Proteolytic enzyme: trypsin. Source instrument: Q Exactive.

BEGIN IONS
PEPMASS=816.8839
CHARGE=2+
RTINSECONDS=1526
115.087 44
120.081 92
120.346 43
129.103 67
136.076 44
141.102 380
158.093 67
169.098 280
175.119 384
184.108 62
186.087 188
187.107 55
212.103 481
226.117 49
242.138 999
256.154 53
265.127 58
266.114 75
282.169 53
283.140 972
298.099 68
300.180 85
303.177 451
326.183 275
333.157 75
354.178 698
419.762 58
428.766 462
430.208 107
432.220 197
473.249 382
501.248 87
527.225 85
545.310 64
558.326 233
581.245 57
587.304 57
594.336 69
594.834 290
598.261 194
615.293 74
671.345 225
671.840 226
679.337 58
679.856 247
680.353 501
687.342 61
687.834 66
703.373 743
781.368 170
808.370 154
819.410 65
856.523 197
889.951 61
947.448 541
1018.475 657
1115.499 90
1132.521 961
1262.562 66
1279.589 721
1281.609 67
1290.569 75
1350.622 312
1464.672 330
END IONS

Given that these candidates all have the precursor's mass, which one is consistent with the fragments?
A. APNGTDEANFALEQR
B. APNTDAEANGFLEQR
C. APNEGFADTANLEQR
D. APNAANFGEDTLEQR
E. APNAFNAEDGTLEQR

Choose E, APNAFNAEDGTLEQR. Match counts for b and y ions: 9 for A, 9 for B, 9 for C, 12 for D and 17 for E.

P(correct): 99%
Explained peaks:
- imm. F, 120.081
- a2, 141.102
- y1-NH3, 158.093
- b2, 169.098
- y1, 175.119
- internal PN-CO, 184.108
- internal NA, 186.087
- internal PN, 212.103
- b3-H2O, 265.127
- b3-NH3, 266.114
- b3, 283.140
- y2, 303.177
- a4, 326.183
- internal NAF, 333.157
- b4, 354.178
- internal PNAF, 430.208
- y3, 432.220
- a5, 473.249
- b5, 501.248
- y4, 545.310
- b6-NH3, 598.261
- b6, 615.293
- y6, 703.373
- y14++, 781.368
- precursor-NH3++, 808.370
- y8, 947.448
- y9, 1018.475
- y10-NH3, 1115.499
- y10, 1132.521
- y11-NH3, 1262.562
- y11, 1279.589
- y12, 1350.622
- y13, 1464.672